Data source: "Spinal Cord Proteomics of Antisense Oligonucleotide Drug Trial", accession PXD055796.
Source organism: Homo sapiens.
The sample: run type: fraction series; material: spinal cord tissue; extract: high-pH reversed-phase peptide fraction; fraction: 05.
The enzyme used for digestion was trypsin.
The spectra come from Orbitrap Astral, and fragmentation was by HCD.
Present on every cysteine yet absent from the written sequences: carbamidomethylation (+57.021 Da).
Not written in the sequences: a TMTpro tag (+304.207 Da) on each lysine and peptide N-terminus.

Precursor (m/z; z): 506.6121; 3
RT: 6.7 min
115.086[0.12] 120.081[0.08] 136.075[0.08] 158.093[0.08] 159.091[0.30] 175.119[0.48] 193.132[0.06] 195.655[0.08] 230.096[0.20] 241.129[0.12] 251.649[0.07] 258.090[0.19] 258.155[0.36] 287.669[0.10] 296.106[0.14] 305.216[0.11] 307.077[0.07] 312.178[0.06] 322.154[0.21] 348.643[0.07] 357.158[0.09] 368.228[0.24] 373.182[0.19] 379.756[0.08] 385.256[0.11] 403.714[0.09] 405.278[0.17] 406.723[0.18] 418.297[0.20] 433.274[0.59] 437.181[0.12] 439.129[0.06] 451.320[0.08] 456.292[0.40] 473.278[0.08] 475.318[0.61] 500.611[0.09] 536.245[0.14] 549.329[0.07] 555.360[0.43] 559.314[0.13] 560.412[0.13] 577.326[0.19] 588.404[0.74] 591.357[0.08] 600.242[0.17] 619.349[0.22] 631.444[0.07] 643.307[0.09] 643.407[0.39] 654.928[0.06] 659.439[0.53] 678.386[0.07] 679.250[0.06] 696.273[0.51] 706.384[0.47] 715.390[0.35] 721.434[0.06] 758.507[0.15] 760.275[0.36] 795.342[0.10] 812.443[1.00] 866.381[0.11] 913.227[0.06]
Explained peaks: y1 +R 175.119, y3 +PL 385.256, y3++ 193.132, y4 +A 456.292, y5 +V 555.360, y6 +C 715.390, y7 +P 812.443, y7++ 406.723, b1 +Q 433.274, b2 +W 619.349, b3 +S 706.384, y1-NH3 158.093, y3-NH3 368.228, a1 405.278, a2 591.357, a3 678.386, parent-H2O+++ 500.611, int PC-CO 230.096, int PC 258.090, int PCV 357.158, immonium W 159.091, intact tag 305.216
Putative peptide: QWSPCVAPLR
How sure: 0.99
Modified residues: only the fixed ones | Molecular formula: C62[13C]7H109N17[15N]2O17S | Theoretical neutral mass: 1516.8145 Da | Precursor mass error: -0.0 ppm | Intensity explained: 45% | Bond coverage: 8 of 9 | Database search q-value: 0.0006 | Source protein: Kelch repeat and BTB domain-containing protein 11 (KBTBD11, O94819) | Position in protein: 533-542 | Taxon: Homo sapiens
Likely co-fragmented peptide: IGLAVCYDM[+15.9949]R, 3+, precursor 506.60. Ions: y2 322.154, y3 437.181, b2 475.318, b3 588.404, y4 600.242, b4 659.439, b5 758.507, y5 760.275